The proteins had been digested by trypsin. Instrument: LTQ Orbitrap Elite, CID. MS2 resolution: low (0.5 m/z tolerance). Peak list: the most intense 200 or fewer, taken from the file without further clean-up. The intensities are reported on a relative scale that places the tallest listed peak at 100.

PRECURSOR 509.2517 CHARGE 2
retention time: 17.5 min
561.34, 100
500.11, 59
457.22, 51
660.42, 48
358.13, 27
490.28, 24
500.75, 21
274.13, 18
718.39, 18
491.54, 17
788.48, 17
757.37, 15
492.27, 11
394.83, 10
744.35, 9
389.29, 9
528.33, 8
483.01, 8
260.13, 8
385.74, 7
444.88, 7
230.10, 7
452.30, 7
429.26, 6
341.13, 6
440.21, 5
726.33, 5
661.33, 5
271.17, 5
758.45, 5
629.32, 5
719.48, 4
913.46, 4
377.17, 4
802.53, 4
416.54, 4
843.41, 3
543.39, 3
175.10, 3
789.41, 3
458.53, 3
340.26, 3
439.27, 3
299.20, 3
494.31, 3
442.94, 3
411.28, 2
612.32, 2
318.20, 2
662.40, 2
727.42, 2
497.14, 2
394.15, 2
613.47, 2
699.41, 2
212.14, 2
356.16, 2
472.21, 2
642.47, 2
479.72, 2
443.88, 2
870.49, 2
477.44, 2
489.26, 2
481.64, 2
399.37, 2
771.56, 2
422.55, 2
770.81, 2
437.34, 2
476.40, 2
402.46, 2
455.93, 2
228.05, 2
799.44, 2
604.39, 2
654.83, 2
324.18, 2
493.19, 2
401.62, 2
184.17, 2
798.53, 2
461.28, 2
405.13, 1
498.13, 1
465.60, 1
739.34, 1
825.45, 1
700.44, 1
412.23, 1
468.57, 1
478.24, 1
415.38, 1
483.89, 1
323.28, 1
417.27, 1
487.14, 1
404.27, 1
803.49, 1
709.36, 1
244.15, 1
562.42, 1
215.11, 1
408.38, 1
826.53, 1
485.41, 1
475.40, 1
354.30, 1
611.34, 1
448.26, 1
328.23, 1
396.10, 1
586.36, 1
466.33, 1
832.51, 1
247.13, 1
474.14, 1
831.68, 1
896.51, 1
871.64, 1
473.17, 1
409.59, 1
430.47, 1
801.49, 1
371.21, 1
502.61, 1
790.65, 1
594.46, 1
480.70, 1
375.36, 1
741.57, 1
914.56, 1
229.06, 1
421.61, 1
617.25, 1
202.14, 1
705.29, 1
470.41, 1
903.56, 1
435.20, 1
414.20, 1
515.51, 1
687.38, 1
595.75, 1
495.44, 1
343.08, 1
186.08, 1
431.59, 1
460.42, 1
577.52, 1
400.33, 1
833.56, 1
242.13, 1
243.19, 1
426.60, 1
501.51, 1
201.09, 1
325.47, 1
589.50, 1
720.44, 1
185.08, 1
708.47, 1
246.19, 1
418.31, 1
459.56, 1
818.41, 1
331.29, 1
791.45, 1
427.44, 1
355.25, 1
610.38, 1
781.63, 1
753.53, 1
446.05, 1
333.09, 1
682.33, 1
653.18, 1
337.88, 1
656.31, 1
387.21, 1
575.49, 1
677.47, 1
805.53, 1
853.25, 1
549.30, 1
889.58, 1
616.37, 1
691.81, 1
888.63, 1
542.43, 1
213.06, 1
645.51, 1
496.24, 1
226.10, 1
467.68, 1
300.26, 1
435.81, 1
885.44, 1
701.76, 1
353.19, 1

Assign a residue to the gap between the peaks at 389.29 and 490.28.
Delta = 100.99; match: threonine (T) (residue mass 101.05).

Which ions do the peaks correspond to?
y1 +R at 175.10, y2 +V at 274.13, y3 +D at 389.29, y4 +T at 490.28, y5 +A at 561.34, y6 +V at 660.42, y7 +Q at 788.48, y7²⁺ at 394.83, y8²⁺ +D at 452.30, b2 +ND at 230.10, b3 +Q at 358.13, b4 +V at 457.22, b5 +A at 528.33, b6 +T at 629.32, b7 +D at 744.35, b8 +V at 843.41, y4-H2O at 472.21, y5-H2O at 543.39, y6-H2O at 642.47, b2-H2O at 212.14, b3-NH3 at 341.13, b4-H2O at 439.27, b4-NH3 at 440.21, b6-NH3 at 612.32, b7-H2O at 726.33, a4 at 429.26, prec-H2O²⁺ at 500.11, y5 13C at 562.42, y6 13C at 661.33, y7 13C at 789.41

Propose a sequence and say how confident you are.
NDQVATDVR (prob. 99%)

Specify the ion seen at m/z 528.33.
m/z 528.33: b5, the first 5 residues (NDQVA), charge 1+.

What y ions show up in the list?
y1, y2, y3, y4, y5, y6, y7 and y8.

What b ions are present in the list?
b2, b3, b4, b5, b6, b7 and b8.